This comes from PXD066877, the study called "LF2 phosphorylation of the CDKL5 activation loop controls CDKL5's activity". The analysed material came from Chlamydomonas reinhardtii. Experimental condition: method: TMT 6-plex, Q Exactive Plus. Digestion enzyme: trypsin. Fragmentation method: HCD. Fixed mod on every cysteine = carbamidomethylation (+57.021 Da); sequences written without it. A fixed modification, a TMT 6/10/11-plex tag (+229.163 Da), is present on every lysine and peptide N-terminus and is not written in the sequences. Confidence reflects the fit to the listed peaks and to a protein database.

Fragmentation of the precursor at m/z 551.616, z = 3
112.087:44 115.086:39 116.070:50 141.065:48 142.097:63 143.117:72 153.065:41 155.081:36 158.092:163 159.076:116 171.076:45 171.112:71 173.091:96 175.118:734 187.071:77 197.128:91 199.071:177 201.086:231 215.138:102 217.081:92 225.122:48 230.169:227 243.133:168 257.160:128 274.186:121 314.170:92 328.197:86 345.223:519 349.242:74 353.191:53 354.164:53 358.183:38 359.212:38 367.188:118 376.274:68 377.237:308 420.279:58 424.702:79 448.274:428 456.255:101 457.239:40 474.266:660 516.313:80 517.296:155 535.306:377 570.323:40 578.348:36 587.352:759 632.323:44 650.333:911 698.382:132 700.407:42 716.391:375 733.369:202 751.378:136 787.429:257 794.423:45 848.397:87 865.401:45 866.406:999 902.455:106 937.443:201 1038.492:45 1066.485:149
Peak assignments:
m/z 175.118: y1
m/z 274.186: y2
m/z 345.223: y3
m/z 474.266: y4
m/z 587.352: y5
m/z 716.391: y6
m/z 787.429: y7
m/z 902.455: y8
m/z 377.237: b1
m/z 448.274: b2
m/z 535.306: b3
m/z 650.333: b4
m/z 751.378: b5
m/z 866.406: b6
m/z 937.443: b7
m/z 1066.485: b8
m/z 158.092: y1-NH3
m/z 257.160: y2-NH3
m/z 328.197: y3-NH3
m/z 456.255: y4-H2O
m/z 457.239: y4-NH3
m/z 570.323: y5-NH3
m/z 698.382: y6-H2O
m/z 517.296: b3-H2O
m/z 632.323: b4-H2O
m/z 733.369: b5-H2O
m/z 848.397: b6-H2O
m/z 349.242: a1
m/z 420.279: a2
m/z 1038.492: a8
m/z 141.065: int(AS-H2O)
m/z 143.117: int(AV-CO)
m/z 159.076: int(AS)
m/z 171.112: int(AV)
m/z 173.091: int(AE-CO)
m/z 187.071: int(DA)
m/z 199.071: int(DT-H2O)
m/z 201.086: int(AE)
m/z 215.138: int(EL-CO)
m/z 217.081: int(DT)
m/z 225.122: int(EL-H2O)
m/z 243.133: int(EL)
m/z 314.170: int(AEL)
m/z 112.087: immonium R-NH3
m/z 230.169: cleaved tag
Assignment: FASDTDAELEAVR 0.99
Mods: only the fixed ones; Elemental formula: C68[13C]4H114N17[15N]O26; Explained intensity: 90%; Bonds covered: 12 of 12; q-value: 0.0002; Observed mass: 1651.826 Da; Stretches of unproven order: none